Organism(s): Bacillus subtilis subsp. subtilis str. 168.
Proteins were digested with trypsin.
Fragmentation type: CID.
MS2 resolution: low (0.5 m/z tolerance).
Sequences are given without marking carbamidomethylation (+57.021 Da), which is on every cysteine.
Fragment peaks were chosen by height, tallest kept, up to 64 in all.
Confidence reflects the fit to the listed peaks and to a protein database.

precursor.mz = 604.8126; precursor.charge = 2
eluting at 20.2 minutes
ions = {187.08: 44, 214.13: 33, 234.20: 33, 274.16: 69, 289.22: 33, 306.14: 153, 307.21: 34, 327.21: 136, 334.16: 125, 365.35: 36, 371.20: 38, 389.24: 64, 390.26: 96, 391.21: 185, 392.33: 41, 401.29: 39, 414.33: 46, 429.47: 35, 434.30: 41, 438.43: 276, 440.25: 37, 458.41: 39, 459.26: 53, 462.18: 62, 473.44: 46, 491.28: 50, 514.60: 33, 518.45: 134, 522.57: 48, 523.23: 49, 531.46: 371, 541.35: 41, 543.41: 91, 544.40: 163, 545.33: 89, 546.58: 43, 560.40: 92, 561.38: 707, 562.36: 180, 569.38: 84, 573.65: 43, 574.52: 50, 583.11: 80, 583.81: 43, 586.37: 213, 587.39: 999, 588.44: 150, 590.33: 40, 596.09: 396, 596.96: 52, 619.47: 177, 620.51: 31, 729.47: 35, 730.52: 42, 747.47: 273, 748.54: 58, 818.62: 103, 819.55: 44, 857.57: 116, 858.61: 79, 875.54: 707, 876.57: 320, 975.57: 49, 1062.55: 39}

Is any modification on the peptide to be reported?
No, nothing to report.

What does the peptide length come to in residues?
10 residues in total.

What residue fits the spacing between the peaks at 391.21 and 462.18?
Gap of 70.97 observed, consistent with residue mass 71.04 for alanine (A).

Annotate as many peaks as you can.
234.20 → y2
306.14 → a2
334.16 → b2
390.26 → y3
391.21 → b3
392.33 → b3 isotope
434.30 → a4
438.43 → y8^2+
462.18 → b4
518.45 → y4
531.46 → y9^2+
590.33 → b5
596.09 → prec-H2O^2+
619.47 → y5
620.51 → y5 isotope
729.47 → y6-H2O
730.52 → y6-NH3
747.47 → y6
748.54 → y6 isotope
818.62 → y7
857.57 → y8-H2O
875.54 → y8
876.57 → y8 isotope
975.57 → b8
1062.55 → b9

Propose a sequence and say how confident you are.
FWGAQTQRSK (prob. 99%)

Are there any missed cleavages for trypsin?
1 found, after R8.

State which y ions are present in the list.
y2, y3, y4, y5, y6, y7, y8 and y9.

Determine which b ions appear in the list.
b2, b3, b4, b5, b8 and b9.